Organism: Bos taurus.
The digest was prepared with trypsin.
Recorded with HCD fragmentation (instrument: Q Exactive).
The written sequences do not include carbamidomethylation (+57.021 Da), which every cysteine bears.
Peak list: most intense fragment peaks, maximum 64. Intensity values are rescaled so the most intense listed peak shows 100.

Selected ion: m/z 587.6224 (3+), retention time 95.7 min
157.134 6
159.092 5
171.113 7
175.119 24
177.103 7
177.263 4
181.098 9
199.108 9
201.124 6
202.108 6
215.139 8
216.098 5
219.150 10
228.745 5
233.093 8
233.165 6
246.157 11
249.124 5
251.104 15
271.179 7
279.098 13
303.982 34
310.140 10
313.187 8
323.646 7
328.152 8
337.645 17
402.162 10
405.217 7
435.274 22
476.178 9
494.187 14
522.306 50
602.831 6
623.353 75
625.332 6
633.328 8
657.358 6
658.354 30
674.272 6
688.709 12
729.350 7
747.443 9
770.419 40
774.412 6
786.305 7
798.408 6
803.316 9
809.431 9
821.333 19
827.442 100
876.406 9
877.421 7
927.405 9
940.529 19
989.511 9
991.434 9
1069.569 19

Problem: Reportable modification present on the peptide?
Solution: No modifications to list.

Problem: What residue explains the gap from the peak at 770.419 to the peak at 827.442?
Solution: gap=57.023; residue=glycine (G); residue mass=57.021

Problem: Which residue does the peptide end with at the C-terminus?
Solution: Arginine, symbol R.

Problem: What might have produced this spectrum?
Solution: YDTNPTELGFTSFIR (confidence 99%)

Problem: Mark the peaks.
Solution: 171.113 is internal-LG; 175.119 is y1; 181.098 is internal-PT-H2O; 199.108 is internal-PT; 216.098 is internal-TN; 249.124 is internal-FT; 251.104 is a2; 271.179 is y2-NH3; 279.098 is b2; 310.140 is internal-PTE-H2O; 328.152 is internal-PTE; 405.217 is y7-H2O++; 435.274 is y3; 476.178 is b4-H2O; 494.187 is b4; 522.306 is y4; 623.353 is y5; 625.332 is y11-H2O++; 674.272 is b6-H2O; 770.419 is y6; 803.316 is b7-H2O; 809.431 is y7-H2O; 821.333 is b7; 827.442 is y7; 940.529 is y8; 991.434 is b9; 1069.569 is y9

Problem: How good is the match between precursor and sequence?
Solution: Calculation gives m/z 587.6212, hence an error of +2.1 ppm.